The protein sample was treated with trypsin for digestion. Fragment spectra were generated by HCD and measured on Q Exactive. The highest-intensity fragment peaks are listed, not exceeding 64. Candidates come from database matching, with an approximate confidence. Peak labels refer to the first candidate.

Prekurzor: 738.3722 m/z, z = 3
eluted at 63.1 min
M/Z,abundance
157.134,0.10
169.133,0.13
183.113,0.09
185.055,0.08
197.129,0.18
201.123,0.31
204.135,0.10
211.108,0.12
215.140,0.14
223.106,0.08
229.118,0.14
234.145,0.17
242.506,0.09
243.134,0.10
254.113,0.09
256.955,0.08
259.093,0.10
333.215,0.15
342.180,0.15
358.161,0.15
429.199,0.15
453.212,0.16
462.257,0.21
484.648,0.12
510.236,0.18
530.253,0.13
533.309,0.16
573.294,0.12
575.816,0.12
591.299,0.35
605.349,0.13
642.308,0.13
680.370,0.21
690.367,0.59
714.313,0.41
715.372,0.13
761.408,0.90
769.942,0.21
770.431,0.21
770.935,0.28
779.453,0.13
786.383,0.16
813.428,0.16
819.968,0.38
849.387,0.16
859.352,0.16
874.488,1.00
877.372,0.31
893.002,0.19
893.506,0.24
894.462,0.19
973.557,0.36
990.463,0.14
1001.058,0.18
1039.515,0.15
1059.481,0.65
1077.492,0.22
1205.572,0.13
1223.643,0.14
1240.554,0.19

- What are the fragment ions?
  234.145	y2 +SK
333.215	y3 +V
462.257	y4 +E
591.299	y5 +E
690.367	y6 +V
761.408	y7 +A
874.488	y8 +L
973.557	y9 +V
1223.643	y11 +SY
229.118	b2 +EV
714.313	b8
877.372	b9 +Y
990.463	b10 +L
1077.492	b11 +S
1240.554	b12 +Y
573.294	y5-H2O
211.108	b2-H2O
453.212	b5-H2O
510.236	b6-H2O
859.352	b9-H2O
1059.481	b11-H2O
201.123	a2
259.093	EE internal
342.180	VGGQ internal
358.161	VEE internal
429.199	AVEE internal

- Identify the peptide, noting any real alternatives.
  EVGGQGADYLSYVLAVEEVSK, firm, 99%

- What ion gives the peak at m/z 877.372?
  m/z 877.372 is due to b9, that is, the first 9 residues (EVGGQGADY), charge 1+.

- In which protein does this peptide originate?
  Acyl-CoA dehydrogenase, C-terminal domain protein (ANACAC_03497, B0MIP2, Anaerostipes caccae), residues 58 to 78.

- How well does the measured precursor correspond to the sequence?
  Calculated m/z: 738.3706; error: +2.2 ppm.